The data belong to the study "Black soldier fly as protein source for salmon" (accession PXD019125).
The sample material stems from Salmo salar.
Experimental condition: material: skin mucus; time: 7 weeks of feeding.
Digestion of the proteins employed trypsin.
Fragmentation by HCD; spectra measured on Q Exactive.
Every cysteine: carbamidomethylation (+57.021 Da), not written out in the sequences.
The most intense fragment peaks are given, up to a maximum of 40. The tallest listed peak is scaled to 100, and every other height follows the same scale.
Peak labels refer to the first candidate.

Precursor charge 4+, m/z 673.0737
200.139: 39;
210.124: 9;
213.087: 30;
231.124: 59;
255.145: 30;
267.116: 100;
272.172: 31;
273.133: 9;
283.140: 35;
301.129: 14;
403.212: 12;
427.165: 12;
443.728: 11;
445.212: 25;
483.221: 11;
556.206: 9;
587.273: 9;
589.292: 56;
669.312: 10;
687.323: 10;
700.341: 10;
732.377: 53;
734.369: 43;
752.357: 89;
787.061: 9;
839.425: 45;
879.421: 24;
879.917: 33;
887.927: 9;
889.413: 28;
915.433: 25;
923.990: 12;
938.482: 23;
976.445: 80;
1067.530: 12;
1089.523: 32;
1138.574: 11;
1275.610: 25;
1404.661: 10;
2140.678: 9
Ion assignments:
- 272.17: y2
- 403.21: y3
- 589.29: y4
- 752.36: y5
- 889.41: y6
- 445.21: y6²⁺
- 976.45: y7
- 1089.52: y8
- 1275.61: y9
- 1404.66: y10
- 879.42: y14²⁺
- 255.15: y2-NH3
- 210.12: b2-H2O
- 915.43: b7-NH3
- 200.14: a2
- 273.13: int. HY-CO
- 283.14: int. PGQ
- 301.13: int. HY
- 483.22: int. PGQAE
- 879.92: y14²⁺+i
Best match: QVFEKHYPGQAEWLSHYWMPR
Assignment confidence: 99%
Formula: C127H173N33O31S
Cleavages seen: 10 of 20
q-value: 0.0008
Measured neutral mass: 2688.266 Da